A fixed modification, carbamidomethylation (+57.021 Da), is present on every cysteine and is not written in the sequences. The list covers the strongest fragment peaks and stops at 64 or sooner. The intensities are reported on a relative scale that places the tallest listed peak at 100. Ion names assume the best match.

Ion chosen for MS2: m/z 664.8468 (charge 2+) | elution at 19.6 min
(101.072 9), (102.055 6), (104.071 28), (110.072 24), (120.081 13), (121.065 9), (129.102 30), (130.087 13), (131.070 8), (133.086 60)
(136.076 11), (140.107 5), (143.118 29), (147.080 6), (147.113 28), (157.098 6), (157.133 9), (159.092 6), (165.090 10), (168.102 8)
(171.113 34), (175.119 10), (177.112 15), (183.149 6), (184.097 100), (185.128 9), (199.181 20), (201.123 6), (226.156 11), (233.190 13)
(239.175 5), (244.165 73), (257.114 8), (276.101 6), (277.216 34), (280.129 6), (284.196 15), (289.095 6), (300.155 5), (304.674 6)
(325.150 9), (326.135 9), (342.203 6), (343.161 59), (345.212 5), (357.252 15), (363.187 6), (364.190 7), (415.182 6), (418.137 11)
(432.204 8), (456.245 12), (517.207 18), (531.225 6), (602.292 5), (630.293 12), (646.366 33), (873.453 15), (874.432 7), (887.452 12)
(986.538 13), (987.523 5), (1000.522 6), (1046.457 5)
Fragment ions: y_1 at 147.113; y_2 at 244.165; y_3 at 357.252; y_7 at 873.453; y_8 at 986.538; b_2 at 343.161; b_3 at 456.245; y_1-H2O at 129.102; y_1-NH3 at 130.087; y_2-H2O at 226.156; b_2-H2O at 325.150; b_2-NH3 at 326.135; int EVL at 342.203; int CQE at 418.137; int CQEV at 517.207; int ICQE at 531.225; int K(succ)ICQ at 630.293; immonium Q at 101.072; immonium E at 102.055
Ranking:
- NK(succ)ICQEVLPK (strong)
PTMs: succinylation on K2; Formula: C57H97N15O19S; Monoisotopic mass: 1327.6806 Da; Precursor error: -1.2 ppm; Explained intensity: 35%; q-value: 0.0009; Protein match: Protein NipSnap homolog 2 (Nipsnap2, O55126); Position in protein: 85-94; Observed mass: 1327.679 Da; Cleavage: one end was not made by the enzyme; Order taken from the database: N1-K2, C4-V7

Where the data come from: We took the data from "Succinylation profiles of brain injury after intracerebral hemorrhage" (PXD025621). This one is from Mus musculus. Conditions of this sample: strain: C57BL/6; material: brain tissue; treatment: sham (saline injection); time: 3 days after surgery; extract: succinyllysine-enriched peptides. Digestion enzyme: trypsin. Spectra from Q Exactive HF, fragmentation method HCD.